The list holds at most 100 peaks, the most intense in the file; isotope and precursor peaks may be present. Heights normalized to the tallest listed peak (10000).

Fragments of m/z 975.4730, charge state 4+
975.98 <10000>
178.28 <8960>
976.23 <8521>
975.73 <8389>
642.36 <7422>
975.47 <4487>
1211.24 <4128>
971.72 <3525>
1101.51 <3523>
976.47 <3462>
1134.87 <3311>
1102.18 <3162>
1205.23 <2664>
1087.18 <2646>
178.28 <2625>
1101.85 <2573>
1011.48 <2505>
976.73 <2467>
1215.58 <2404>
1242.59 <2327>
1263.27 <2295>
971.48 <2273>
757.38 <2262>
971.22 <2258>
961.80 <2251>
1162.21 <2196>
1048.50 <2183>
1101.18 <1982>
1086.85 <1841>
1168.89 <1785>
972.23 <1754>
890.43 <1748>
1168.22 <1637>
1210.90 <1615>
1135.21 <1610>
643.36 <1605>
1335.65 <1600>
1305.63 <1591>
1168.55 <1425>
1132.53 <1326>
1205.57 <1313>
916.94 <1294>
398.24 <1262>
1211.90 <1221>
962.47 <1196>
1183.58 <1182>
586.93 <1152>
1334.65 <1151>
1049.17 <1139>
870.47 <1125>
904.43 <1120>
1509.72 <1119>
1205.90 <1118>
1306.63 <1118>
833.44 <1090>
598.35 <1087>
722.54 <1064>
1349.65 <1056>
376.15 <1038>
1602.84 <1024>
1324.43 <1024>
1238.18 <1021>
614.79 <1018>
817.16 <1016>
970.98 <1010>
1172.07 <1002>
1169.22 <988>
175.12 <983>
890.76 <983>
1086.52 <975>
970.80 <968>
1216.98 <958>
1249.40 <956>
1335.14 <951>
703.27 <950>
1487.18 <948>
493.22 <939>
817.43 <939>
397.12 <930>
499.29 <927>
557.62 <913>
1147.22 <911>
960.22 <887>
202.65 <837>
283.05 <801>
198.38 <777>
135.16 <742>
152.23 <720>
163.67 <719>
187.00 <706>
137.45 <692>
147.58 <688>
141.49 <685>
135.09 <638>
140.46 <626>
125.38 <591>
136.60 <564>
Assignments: 175.12 y1 +R, 642.36 y5, 757.38 y6 +D, 870.47 y7 +L, 1132.53 y9 +DM(ox), 1101.18 y29³⁺, 398.24 b4, 499.29 b5 +T, 598.35 b6 +V, 1334.65 b25²⁺, 1086.52 b30³⁺, 971.22 precursor-NH3⁴⁺, 975.47 precursor⁴⁺, 376.15 int(DM(ox)L), 643.36 y5 M+1, 971.48 precursor-NH3⁴⁺ M+1, 971.72 precursor-NH3⁴⁺ M+2, 975.73 precursor⁴⁺ M+1, 975.98 precursor⁴⁺ M+2, 976.23 precursor⁴⁺ M+3, 1086.85 b30³⁺ M+1, 1087.18 b30³⁺ M+2, 1101.51 y29³⁺ M+1, 1101.85 y29³⁺ M+2, 1102.18 y29³⁺ M+3, 1335.14 b25²⁺ M+1, 1335.65 b25²⁺ M+2
Candidates, best first:
1. LGVQTVAVDSYEHAPAMQVAHNSYVVDM(ox)LDPEQIR: highly likely
Modifications: oxidation on M28; Molecular formula: C169H264N46O56S2; Error: -0.9 ppm; Explained intensity: 44%; Bond coverage: 9 of 34; Protein: Formate-dependent phosphoribosylglycinamide formyltransferase (purT, P39771); Protein positions: 26-60; Species: Bacillus subtilis; Observed mass: 3897.863 Da

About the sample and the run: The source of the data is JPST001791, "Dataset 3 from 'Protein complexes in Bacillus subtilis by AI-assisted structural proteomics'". Organism: Bacillus subtilis subsp. subtilis str. 168. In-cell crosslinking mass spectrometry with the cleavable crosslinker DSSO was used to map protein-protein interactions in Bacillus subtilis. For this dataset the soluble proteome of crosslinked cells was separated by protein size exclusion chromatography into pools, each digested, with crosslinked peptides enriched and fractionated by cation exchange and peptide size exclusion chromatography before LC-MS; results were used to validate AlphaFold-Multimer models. The sample: strain: 168; material: cells, soluble proteome; treatment: in-cell crosslinking with DSSO; extract: crosslinked peptides enriched by cation exchange and size exclusion chromatography. Proteolytic enzyme: trypsin. The experiment used Orbitrap Fusion Lumos as its mass spectrometer.